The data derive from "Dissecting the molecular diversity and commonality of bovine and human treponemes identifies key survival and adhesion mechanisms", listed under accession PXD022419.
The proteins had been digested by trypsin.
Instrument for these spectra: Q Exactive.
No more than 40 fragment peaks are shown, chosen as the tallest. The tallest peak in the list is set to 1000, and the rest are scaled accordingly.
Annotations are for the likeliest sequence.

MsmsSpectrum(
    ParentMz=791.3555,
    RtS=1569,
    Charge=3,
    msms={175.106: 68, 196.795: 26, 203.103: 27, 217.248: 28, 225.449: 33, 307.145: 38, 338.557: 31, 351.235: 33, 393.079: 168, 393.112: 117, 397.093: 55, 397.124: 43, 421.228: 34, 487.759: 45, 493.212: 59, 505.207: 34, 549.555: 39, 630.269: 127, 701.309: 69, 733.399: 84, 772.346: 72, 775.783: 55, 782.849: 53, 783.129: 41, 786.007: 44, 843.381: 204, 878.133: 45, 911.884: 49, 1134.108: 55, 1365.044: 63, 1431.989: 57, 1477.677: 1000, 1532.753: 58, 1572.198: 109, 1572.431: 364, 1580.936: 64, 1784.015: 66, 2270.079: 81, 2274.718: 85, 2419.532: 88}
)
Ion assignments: 175.106 = a2 | 203.103 = b2 | 307.145 = y2 | 493.212 = y4 | 630.269 = y5 | 701.309 = y6 | 772.346 = y7 | 843.381 = y8
Peptide: TTNYESIHNHNAFAAAHGEC[+57.0215]K, 0.90
Modifications: carbamidomethylation on C20
Error: +2.0 ppm
Bond coverage: 7 of 20
Observed mass: 2371.045 Da